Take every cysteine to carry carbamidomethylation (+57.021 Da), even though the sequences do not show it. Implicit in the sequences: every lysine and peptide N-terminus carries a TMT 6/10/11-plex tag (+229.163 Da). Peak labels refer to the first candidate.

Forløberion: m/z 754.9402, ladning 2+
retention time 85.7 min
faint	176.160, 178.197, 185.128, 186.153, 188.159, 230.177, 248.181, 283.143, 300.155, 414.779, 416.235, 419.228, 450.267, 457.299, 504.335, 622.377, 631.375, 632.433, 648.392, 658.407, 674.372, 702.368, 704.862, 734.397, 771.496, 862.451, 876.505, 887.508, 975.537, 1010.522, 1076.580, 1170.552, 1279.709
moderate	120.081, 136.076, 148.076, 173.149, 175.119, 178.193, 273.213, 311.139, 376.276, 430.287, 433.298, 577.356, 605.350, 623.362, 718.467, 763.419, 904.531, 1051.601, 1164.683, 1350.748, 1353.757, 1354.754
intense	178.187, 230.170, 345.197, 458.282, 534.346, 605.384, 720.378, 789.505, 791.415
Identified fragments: 376.276 y1 +K, 433.298 y2 +G, 534.346 y3 +T, 605.384 y4 +A, 718.467 y5 +I, 789.505 y6 +A, 904.531 y7 +N[Deamidated], 1051.601 y8 +F, 1164.683 y9 +L, 345.197 b1 +D, 458.282 b2 +L, 605.350 b3 +F, 720.378 b4 +N[Deamidated], 791.415 b5 +A, 975.537 b7 +IA, 1076.580 b8 +T, 771.496 y6-H2O, 887.508 y7-NH3, 702.368 b4-H2O, 430.287 a2, 577.356 a3, 763.419 a5, 185.128 internal-AI, 300.155 internal-N[Deamidated]AI, 120.081 immonium F, 230.170 tag ion
Candidate: DLFN[Deamidated]AIATGK
Probability: 99%
Formula: C63[13C]8H115N13[15N]2O20
Bonds covered: 9 of 9
Organism: Homo sapiens
Neutral mass: 1507.866 Da

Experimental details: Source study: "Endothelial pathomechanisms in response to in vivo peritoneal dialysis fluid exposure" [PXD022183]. The sample was prepared from Homo sapiens. The study examines how exposure to conventional glucose-based peritoneal dialysis fluid changes the proteome of peritoneal vascular endothelium. Omental arterioles were micro-dissected from biopsies of children on peritoneal dialysis and of age-matched controls with normal renal function, then compared by TMT multiplexed proteomics; a parallel in vitro endothelial cell model tested dialysis fluid with and without alanyl-glutamine. The digesting enzyme was trypsin. Instrument: Q Exactive (fragmentation by HCD).